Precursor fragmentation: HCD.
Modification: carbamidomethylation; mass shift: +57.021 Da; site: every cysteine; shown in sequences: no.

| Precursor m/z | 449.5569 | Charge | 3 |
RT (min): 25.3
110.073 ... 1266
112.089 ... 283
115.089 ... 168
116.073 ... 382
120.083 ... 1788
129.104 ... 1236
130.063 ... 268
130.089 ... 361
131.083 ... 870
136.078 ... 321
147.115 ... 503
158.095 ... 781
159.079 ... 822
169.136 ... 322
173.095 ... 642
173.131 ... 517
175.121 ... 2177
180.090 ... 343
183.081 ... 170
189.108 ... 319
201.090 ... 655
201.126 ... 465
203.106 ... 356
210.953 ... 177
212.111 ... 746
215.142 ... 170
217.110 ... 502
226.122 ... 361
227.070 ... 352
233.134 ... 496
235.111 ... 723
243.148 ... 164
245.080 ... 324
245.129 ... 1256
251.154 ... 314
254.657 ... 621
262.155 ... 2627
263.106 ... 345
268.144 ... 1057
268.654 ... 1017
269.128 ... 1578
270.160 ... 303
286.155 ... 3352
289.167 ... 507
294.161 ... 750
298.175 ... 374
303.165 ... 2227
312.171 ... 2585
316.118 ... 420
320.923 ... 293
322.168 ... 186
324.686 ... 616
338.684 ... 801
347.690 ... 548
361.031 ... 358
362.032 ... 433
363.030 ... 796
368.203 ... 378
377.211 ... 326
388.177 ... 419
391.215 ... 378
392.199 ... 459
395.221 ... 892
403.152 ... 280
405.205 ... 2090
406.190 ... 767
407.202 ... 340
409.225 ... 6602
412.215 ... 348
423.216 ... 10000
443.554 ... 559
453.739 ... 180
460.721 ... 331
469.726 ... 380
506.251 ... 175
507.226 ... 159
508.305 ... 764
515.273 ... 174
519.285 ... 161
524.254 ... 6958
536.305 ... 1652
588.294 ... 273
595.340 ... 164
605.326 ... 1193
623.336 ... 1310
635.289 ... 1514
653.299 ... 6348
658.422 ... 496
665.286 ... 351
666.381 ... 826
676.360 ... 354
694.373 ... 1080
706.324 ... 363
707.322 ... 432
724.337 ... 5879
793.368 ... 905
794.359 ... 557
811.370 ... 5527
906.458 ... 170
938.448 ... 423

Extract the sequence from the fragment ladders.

From precursor m/z 449.5569 and charge 3+, the neutral mass comes to 1345.649 Da.

From the C-terminus, the y series, with water plus one proton (19.018) as its origin:
y1 175.121: +156.103 = R
y2 262.155: +87.034 = S
y3 409.225: +147.070 = F
y4 524.254: +115.029 = D
y5 653.299: +129.045 = E
y6 724.337: +71.038 = A
y7 811.370: +87.033 = S
From the last y ion up to MH+: 535.29 = a stretch of undetermined residues

b series, N-terminal residue first, counted from a proton (1.007):
b2 286.155: +285.148 = a mass that would fit E + R, or V + W
b3 423.216: +137.061 = H
b4 536.305: +113.089 = L/I
b5 623.336: +87.031 = S
b6 694.373: +71.037 = A
b8 938.448: +244.075 = a mass that would fit D + E, or M(+15.99) + P
From the last b ion to the whole peptide (MH+, less water): 390.20 = a stretch of undetermined residues

These steps get as far as <gap 285.148>HLSAEDFSR, leaving the gaps open. Leu and Ile weigh the same, so both are written L.

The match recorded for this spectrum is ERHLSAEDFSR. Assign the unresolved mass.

The gap of 285.148 is ER, calculated 285.144.
The whole peptide comes to 1345.637 Da, against 1345.649 measured.

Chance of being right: 0.99
Annotation:
110.073,imm. H
112.089,imm. R-NH3
120.083,imm. F
131.083,internal SA-CO
158.095,y1-NH3+
159.079,internal SA
173.095,internal AE-CO
173.131,internal LS-CO
175.121,y1+
183.081,internal AE-H2O
201.090,internal AE
201.126,internal LS
203.106,b3-H2O++
212.111,b3++
227.070,internal ED-H2O
235.111,internal FS
245.080,internal ED
245.129,y2-NH3+
251.154,internal HL
262.155,y2+
263.106,internal DF
268.144,b2-H2O+
268.654,b4++
269.128,b2-NH3+
286.155,b2+
303.165,b5-H2O++
312.171,b5++
316.118,internal AED
338.684,b6-H2O++
347.690,b6++
391.215,y3-H2O+
392.199,y3-NH3+
395.221,a3+
403.152,internal SAED
405.205,b3-H2O+
406.190,y7++
409.225,y3+
412.215,b7++
423.216,b3+
443.554,precursor-H2O+++
460.721,b8-H2O++
469.726,b8++
507.226,y4-NH3+
508.305,a4+
524.254,y4+
536.305,b4+
595.340,a5+
605.326,b5-H2O+
623.336,b5+
635.289,y5-H2O+
653.299,y5+
666.381,a6+
676.360,b6-H2O+
694.373,b6+
706.324,y6-H2O+
724.337,y6+
811.370,y7+
938.448,b8+